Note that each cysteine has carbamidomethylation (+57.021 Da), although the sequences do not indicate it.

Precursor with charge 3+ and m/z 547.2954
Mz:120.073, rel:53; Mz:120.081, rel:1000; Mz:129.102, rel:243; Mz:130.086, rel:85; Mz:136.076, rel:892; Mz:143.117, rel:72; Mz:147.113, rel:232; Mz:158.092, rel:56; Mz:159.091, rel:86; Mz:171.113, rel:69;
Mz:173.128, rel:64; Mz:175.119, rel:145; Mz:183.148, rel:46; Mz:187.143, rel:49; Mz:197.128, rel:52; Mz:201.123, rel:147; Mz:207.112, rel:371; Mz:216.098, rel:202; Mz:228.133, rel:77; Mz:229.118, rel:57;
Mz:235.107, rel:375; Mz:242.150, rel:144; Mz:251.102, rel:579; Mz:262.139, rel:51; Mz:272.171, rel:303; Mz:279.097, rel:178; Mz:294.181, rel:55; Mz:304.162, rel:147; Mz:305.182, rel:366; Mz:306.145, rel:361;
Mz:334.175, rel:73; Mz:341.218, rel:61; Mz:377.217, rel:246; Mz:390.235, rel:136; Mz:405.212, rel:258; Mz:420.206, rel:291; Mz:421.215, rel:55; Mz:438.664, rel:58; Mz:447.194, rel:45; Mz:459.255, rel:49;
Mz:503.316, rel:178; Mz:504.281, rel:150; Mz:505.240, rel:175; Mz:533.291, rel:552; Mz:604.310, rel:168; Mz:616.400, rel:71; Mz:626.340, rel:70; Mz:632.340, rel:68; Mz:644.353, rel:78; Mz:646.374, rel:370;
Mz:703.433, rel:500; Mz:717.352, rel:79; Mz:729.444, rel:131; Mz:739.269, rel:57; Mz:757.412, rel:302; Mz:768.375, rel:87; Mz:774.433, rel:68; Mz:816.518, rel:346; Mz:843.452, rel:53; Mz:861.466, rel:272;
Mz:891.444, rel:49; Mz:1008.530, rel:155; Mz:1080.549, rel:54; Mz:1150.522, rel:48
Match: YAAVVQFSQIIN[+0.9840]GTK
Chance of being right: 0.99
Could also be: nothing close
Theoretical neutral mass: 1638.8617 Da
Precursor mass error: +1.6 ppm
Share of listed intensity explained: 63%
Bond coverage: 12 of 14
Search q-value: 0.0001
Order not fixed by the main ion series: Y1-A2, G13-T14
Identified fragments: 120.081 is imm(F) | 136.076 is imm(Y) | 533.291 is y5 | 235.107 is b2 | 207.112 is a2 | 646.374 is y6 | 305.182 is y3 | 306.145 is b3 | 757.412 is y7-NH3 | 420.206 is y4 | 861.466 is y8 | 405.212 is b4 | 377.217 is a4 | 129.102 is y1-H2O | 147.113 is y1 | 216.098 is SQ internal | 1008.530 is y9 | 504.281 is b5 | 201.123 is IN[+0.9840]-CO internal | 242.150 is QI internal | 130.086 is y1-NH3 | 228.133 is VQ internal | 143.117 is AV-CO internal | 171.113 is AV internal | 632.340 is b6 | 774.433 is y7 | 341.218 is AAVV internal | 229.118 is IN[+0.9840] internal | 843.452 is y8-H2O

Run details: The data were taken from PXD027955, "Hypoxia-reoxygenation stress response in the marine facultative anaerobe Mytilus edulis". The origin of the sample is Mytilus edulis. The sample: material: digestive gland mitochondria; extract: phosphoprotein enrichment; treatment: normoxic control. Cleavage enzyme: trypsin. Which instrument? Q Exactive.